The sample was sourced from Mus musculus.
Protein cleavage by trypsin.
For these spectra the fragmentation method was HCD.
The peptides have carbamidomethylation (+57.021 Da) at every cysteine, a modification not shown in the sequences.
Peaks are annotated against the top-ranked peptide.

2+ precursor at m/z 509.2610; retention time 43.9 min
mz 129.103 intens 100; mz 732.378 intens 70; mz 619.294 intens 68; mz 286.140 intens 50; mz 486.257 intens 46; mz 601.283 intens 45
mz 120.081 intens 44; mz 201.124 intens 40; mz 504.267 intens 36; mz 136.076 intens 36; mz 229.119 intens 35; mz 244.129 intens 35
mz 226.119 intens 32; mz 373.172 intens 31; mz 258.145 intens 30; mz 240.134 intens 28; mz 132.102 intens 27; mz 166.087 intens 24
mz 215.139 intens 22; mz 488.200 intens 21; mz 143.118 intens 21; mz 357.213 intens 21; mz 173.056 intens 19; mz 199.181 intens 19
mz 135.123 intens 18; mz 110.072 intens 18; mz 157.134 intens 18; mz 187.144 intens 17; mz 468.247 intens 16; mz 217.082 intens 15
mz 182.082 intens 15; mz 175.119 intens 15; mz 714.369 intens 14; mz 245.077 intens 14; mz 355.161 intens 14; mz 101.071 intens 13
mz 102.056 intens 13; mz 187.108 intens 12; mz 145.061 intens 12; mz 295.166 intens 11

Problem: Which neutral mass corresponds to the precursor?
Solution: With 1.00728 as the proton mass, (m/z − 1.00728) × 2 = 1016.507 Da.

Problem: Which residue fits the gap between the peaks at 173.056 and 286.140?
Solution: The step is 113.084; leucine or isoleucine (L/I) has residue mass 113.084 and matches it.

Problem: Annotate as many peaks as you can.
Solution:
* 132.102 = y1
* 504.267 = y4
* 619.294 = y5
* 732.378 = y6
* 173.056 = b2
* 286.140 = b3
* 229.119 = y2-18
* 486.257 = y4-18
* 601.283 = y5-18
* 714.369 = y6-18
* 145.061 = a2
* 258.145 = a3
* 355.161 = DKE-18 internal
* 357.213 = IDK internal
* 373.172 = DKE internal
* 488.200 = DKED internal
* 102.056 = immonium E

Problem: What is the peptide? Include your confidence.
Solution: DGIIDKEDL
ID confidence: 99%